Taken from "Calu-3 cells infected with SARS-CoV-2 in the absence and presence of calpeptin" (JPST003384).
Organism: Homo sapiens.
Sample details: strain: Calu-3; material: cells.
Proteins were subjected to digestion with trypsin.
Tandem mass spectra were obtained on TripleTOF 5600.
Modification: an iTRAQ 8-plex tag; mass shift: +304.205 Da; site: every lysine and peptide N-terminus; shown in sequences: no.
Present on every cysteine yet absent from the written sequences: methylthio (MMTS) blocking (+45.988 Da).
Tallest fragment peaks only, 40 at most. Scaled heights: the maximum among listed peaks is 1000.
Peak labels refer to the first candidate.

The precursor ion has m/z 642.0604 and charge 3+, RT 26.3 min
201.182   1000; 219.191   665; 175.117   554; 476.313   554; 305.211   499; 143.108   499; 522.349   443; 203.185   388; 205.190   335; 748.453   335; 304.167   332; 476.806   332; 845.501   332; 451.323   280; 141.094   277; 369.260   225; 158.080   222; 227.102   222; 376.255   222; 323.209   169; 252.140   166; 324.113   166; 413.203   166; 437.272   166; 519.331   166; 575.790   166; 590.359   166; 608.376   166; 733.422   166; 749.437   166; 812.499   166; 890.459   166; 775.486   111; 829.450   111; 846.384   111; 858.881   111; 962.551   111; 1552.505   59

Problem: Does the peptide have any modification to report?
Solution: Negative.

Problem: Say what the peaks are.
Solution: 451.323 y1 +K, 522.349 y2 +A, 748.453 y4 +PE, 845.501 y5 +P, 369.260 b1++ +K, 476.313 b3++ +VD, 305.211 tag ion

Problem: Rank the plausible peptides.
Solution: {"KVDQPPEAK": "high, 99%"}